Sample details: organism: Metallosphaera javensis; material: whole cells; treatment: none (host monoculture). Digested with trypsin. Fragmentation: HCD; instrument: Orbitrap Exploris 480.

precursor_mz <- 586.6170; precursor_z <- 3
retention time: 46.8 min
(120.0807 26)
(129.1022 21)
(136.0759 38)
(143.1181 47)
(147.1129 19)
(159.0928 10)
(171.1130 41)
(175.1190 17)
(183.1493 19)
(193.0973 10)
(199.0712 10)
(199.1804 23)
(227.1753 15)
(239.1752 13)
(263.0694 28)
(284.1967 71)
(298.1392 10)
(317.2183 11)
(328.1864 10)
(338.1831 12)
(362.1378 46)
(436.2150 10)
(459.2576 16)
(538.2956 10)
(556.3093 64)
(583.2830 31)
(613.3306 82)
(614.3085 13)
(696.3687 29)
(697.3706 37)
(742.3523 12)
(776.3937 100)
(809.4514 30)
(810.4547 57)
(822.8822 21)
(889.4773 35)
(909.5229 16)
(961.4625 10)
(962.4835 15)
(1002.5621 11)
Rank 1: LGYRPNWEQFEYR (highly likely)
PTMs: none | Calculated monoisotopic mass: 1756.8322 Da | Error: -1.7 ppm | Explained intensity: 20% | Bonds covered: 5 of 12 | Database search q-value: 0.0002 | Order not shown by the fragments: Y3-E8, Q9-E11
Assigned peaks: {"175.1190": "y1", "338.1831": "y2", "742.3523": "y5", "822.8822": "y12²⁺", "171.1130": "b2", "143.1181": "a2", "120.0807": "immonium F", "136.0759": "immonium Y", "159.0928": "immonium W"}